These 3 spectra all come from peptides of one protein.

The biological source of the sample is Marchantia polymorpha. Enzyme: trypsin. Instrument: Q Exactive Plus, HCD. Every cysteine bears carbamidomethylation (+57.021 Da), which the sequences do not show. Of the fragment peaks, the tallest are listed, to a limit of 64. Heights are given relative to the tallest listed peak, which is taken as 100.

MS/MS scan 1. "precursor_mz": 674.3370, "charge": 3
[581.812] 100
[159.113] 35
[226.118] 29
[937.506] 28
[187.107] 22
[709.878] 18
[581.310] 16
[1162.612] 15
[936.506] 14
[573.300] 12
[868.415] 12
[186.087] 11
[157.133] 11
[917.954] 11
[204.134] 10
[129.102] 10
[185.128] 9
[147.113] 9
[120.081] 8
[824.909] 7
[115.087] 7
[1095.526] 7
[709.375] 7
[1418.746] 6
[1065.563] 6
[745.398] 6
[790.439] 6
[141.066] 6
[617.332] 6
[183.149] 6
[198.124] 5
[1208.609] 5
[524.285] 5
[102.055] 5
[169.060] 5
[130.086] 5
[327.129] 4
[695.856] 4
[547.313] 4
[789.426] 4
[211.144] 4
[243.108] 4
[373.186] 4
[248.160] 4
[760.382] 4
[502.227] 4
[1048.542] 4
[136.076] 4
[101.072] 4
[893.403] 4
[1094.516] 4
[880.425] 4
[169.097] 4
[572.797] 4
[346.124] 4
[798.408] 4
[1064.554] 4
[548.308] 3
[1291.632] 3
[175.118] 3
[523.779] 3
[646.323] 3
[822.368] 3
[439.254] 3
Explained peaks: y1 (147.11); y2 (248.16); y7 (798.41); y9 (1048.54); y11 (1162.61); y11²⁺ (581.81); y12 (1291.63); y12²⁺ (646.32); y13²⁺ (695.86); y14²⁺ (760.38); y15²⁺ (824.91); y16²⁺ (868.42); y17²⁺ (917.95); b2 (187.11); y1-H2O (129.10); y1-NH3 (130.09); y5-H2O (581.31); y6-H2O (709.38); y11-H2O²⁺ (572.80); y11-NH3²⁺ (573.30); b2-H2O (169.10); a2 (159.11); internal LA-CO (157.13); internal LA (185.13); internal SEE (346.12); Q immonium (101.07); E immonium (102.06); F immonium (120.08)
Candidate sequences:
  SVVSEEVEGGHLAQFGFTK | very strong

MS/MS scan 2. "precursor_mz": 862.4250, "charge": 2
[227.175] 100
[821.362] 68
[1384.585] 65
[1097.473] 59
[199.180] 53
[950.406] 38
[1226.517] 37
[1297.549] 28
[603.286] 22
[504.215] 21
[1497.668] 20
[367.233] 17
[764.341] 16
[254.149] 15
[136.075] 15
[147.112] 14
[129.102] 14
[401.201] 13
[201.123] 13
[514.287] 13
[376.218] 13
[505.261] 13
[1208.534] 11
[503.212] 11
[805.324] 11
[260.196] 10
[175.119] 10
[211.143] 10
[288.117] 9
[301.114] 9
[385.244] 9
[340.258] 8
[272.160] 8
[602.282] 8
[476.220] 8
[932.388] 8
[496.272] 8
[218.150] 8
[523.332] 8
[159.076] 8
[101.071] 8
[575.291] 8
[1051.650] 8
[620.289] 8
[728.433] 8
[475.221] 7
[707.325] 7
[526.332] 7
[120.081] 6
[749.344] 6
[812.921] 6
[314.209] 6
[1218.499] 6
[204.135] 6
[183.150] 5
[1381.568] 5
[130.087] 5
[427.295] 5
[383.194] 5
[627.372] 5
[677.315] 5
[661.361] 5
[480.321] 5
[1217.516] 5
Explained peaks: y1 (147.11); y2 (218.15); y4 (376.22); y5 (505.26); y6 (620.29); y7 (707.33); y8 (764.34); y9 (821.36); y10 (950.41); y11 (1097.47); y12 (1226.52); y13 (1297.55); y14 (1384.59); y15 (1497.67); y15²⁺ (749.34); b2 (227.18); b3 (340.26); b4 (427.30); b6 (627.37); y1-H2O (129.10); y1-NH3 (130.09); y2-NH3 (201.12); y3-NH3 (272.16); y6-H2O (602.28); y10-H2O (932.39); b5-H2O (480.32); a2 (199.18); internal SA (159.08); internal SAE (288.12); internal LIS (314.21); internal LISA (385.24); internal ISAE (401.20); F immonium (120.08)
Candidate sequences:
  LLISAEFEGGSDESAAK | very strong

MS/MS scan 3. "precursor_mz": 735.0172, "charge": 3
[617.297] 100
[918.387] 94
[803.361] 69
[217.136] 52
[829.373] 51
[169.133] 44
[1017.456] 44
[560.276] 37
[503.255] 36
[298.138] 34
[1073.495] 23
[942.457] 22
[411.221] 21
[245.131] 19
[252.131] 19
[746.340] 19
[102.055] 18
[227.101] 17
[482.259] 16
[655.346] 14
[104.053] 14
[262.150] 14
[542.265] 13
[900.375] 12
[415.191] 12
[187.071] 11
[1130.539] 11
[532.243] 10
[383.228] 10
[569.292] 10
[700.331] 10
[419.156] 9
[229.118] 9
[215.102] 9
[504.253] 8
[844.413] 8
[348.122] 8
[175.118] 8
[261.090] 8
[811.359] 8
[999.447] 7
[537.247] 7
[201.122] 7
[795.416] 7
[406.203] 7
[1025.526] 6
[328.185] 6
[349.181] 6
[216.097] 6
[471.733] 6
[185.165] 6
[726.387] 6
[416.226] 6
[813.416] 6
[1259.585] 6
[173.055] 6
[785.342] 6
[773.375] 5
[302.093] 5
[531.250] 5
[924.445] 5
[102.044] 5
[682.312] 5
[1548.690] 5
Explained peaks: y1 (175.12); y2 (262.15); y3 (349.18); y4 (406.20); y5 (503.26); y5²⁺ (252.13); y6 (560.28); y7 (617.30); y8 (746.34); y9 (803.36); y10 (918.39); y11 (1017.46); y12 (1130.54); y13 (1259.59); y16 (1548.69); b2 (245.13); b5 (542.27); b6 (655.35); b7 (726.39); b8 (813.42); b10 (1073.50); y10-H2O (900.38); y11-H2O (999.45); a2 (217.14); internal DG (173.06); internal GE (187.07); internal VD (215.10); internal PE (227.10); internal ME (261.09); internal PEA (298.14); internal IVD (328.19); internal SME (348.12); internal PEAI (411.22); internal ASME (419.16); internal PEAIA (482.26); internal PEAIAS (569.29); E immonium (102.06); M immonium (104.05)
Candidate sequences:
  LMPEAIASMEIVDGEGGPGSSR | very strong

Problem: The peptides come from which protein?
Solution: Bet v I/Major latex protein domain-containing protein (AXG93_4776s1190, A0A176VUB5).

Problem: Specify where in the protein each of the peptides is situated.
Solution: LMPEAIASMEIVDGEGGPGSSR (31-52), SVVSEEVEGGHLAQFGFTK (79-97), LLISAEFEGGSDESAAK (114-130).

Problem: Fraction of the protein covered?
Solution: Of 154 residues, they cover 58 (38%).